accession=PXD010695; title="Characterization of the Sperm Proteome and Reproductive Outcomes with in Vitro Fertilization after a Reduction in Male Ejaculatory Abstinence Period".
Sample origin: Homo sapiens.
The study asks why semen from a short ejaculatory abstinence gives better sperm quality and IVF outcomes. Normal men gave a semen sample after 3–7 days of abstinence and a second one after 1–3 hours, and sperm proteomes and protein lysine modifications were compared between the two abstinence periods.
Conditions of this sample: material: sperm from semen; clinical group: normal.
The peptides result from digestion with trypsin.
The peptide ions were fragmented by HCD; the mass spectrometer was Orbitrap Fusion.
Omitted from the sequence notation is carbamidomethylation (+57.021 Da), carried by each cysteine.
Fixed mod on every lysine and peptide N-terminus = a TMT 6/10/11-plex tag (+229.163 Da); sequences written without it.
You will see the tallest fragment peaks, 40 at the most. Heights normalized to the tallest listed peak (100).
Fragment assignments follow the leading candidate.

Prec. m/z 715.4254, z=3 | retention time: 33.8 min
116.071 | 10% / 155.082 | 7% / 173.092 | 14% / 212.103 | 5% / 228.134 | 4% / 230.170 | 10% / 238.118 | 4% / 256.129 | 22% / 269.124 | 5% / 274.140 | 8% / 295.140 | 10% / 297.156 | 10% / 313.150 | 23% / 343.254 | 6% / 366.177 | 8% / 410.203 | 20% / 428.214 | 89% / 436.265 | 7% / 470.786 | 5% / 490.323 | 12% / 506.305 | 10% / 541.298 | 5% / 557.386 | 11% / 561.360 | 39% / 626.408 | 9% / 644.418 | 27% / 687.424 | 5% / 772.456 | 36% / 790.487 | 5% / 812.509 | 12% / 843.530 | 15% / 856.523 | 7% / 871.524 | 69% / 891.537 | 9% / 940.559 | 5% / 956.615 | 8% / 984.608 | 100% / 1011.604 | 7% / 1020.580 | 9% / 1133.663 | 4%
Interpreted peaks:
mz,ion
790.487,y5
891.537,y6 +T
1020.580,y7 +E
1133.663,y8 +L
557.386,b3 +TLI
644.418,b4 +S
812.509,b6 +PA
940.559,b7 +Q
1011.604,b8 +A
856.523,b12++
626.408,b4-H2O
230.170,whole tag
Shortlist:
1. TLISPAQALETKVESV - 98%
Modified residues: only the fixed ones | Intensity explained: 17% | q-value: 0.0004 | Source protein: T-complex protein 11 homolog (TCP11, Q8WWU5) | Protein's organism: Homo sapiens | Precursor neutral mass: 2143.254 Da | Order not shown by the fragments: T1-I3, P5-A6, V13-V16